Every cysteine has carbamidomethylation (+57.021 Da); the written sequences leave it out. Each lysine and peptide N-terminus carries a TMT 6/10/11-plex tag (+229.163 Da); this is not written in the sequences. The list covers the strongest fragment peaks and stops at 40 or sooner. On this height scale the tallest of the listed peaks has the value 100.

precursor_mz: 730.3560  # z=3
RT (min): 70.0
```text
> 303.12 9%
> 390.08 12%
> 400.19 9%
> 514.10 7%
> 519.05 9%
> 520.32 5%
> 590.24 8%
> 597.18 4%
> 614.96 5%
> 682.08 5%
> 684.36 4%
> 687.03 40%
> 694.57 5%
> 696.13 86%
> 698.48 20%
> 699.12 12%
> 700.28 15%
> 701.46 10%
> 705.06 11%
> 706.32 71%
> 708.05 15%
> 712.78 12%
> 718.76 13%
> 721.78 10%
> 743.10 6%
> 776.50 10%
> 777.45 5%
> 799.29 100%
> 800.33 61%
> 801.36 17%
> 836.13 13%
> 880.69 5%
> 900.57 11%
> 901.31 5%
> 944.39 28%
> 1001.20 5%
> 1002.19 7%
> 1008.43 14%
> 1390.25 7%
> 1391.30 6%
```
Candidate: NAGDLVPATDETADAESGAR (strong)
Modified residues: only the fixed ones
Chemical formula: C86[13C]4H146N25[15N]O37
Monoisotopic mass: 2188.0447 Da
Error: +0.7 ppm
Share of listed intensity explained: 53%
Bond coverage: 9 of 19
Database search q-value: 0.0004
Protein match: CDKN2A-interacting protein (Cdkn2aip, Q8BI72)
Taxon: Mus musculus
Observed mass: 2188.046 Da
Assigned peaks: y3 (303.12) | y4 (390.08) | y5 (519.05) | y6 (590.24) | y7 (705.06) | y8 (776.50) | y14²⁺ (696.13) | b5 (700.28) | b6 (799.29) | b6²⁺ (400.19) | b13²⁺ (743.10) | b15²⁺ (836.13) | b16²⁺ (900.57) | b17²⁺ (944.39) | b19²⁺ (1008.43) | b12-H2O²⁺ (698.48) | y8 isotope (777.45)

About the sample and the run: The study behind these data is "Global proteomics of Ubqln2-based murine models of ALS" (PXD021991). The study's record names Homo sapiens and Mus musculus. Sample details: material: hippocampus; tmt channels: Ubqln2 knockout and wild type littermates mixed; method: TMT10-plex SPS-MS3, Orbitrap Fusion; fraction: 5. Protease for the digest: trypsin. Ions fragmented via CID. Fragments were measured at unit resolution, so match them within 0.5 m/z.